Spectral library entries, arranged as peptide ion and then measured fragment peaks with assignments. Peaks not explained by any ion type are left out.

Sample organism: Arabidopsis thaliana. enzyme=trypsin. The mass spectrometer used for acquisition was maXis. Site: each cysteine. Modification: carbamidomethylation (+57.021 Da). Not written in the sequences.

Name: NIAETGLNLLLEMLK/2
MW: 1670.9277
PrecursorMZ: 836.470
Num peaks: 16
228.134 16 b2
299.170 6 b3
391.237 17 y3
428.214 13 b4
502.266 8 y4-H2O
520.283 27 y4
633.362 13 y5
827.961 8 parent-NH3²⁺
926.493 9 b9
973.578 29 y8
1039.564 7 b10
1086.656 10 y9
1143.690 28 y10
1244.725 80 y11
1373.779 35 y12
1444.810 100 y13
P(correct): 0.99